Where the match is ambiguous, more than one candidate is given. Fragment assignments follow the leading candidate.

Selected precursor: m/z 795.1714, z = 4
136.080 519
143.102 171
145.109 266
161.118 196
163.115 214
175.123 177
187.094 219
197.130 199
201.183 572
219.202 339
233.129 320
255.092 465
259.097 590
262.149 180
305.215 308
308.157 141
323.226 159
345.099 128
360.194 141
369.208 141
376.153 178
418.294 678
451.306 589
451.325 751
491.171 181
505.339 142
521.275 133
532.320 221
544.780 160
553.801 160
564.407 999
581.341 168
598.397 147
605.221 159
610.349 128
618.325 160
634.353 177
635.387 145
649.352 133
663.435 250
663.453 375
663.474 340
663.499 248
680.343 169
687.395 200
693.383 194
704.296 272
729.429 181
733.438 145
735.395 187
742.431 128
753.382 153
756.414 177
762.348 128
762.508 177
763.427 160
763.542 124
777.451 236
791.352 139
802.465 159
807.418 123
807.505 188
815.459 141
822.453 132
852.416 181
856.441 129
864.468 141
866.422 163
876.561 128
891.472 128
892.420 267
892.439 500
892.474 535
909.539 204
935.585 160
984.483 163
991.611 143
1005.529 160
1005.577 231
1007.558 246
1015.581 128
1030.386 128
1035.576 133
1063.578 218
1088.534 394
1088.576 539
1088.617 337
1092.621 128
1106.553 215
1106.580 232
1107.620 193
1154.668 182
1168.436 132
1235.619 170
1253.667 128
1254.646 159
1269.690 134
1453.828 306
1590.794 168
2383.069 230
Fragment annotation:
* 305.215 = intact tag
* 376.153 = int(DPY)
* 418.294 = b1
* 451.325 = y1
* 505.339 = b2
* 564.407 = y2
* 605.221 = int(PYDDN)
* 663.474 = y3
* 704.296 = int(PYDDNV)
* 763.427 = b4
* 864.468 = a5
* 892.474 = b5
* 991.611 = y6
* 1005.529 = b6
* 1088.576 = b7-H2O
* 1088.617 = y7-H2O
* 1106.580 = b7
* 1253.667 = b8
* 1269.690 = y8
Best match: [iTRAQ8plex]-ISEEEITFLTGGDDPYDDNVVLK[iTRAQ8plex]
Confidence in the match: very strong
Next best: none
Modifications: an iTRAQ 8-plex tag on the N-terminus and an iTRAQ 8-plex tag on K23 | Formula: C127[13C]14H221N31[15N]2O49 | Calculated mass: 3176.6226 Da | Precursor error: +10.6 ppm | Explained intensity: 27% | Protein: fructokinase (Ahy_A05g022083, A0A445CZL2) | Species: Arachis hypogaea | Neutral mass: 3176.656 Da

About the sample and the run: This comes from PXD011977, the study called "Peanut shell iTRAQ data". Organism of origin: Arachis hypogaea. Experimental condition: run type: fraction series; material: shell; extract: high-pH reversed-phase peptide fraction; itraq channels: mixed treatment conditions. Protease: trypsin. These spectra were measured on TripleTOF 5600.